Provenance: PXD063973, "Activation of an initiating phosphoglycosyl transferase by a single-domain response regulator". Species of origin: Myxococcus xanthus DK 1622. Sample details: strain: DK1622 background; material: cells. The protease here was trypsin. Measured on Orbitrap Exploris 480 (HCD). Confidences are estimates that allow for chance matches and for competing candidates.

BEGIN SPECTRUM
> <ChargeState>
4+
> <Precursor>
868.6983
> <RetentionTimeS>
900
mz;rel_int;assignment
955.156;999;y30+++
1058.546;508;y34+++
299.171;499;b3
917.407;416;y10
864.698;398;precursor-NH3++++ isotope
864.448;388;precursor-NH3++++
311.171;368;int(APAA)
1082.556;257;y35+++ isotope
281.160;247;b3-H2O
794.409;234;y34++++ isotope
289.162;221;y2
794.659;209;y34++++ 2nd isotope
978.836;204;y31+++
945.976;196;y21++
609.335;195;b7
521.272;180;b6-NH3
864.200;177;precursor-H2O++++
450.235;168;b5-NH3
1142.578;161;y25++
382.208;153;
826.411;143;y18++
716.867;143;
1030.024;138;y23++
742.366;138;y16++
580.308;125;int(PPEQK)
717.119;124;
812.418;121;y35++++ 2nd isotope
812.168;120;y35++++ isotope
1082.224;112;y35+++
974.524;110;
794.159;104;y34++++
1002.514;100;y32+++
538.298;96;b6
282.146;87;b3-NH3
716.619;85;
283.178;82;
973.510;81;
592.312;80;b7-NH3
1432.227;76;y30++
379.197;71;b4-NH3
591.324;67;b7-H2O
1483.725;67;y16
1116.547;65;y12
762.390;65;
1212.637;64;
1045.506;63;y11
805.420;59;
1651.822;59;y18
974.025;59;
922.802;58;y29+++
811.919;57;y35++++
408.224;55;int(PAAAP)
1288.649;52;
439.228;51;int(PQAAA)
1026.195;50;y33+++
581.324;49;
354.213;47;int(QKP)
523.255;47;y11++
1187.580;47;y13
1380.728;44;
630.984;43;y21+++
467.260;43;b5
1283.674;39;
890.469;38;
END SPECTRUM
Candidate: QVAPAAAPPEQKPQPAPAAPAPQAAAKPASSGGGDNR
ID confidence: 0.99
Lower-ranked matches: none close
Modifications: none
Precursor mass error: -0.4 ppm
Intensity explained: 87%
From protein: Acetyltransferase component of pyruvate dehydrogenase complex (pdhC, Q1D8Y6)
Position in protein: 88-124
Neutral mass: 3470.764 Da
Residues the ladder does not order: Q1-V2, P9-K12, P13-Q14, P15-A16, P17-A19, P20-A21, P22-A24, P28-D35, N36-R37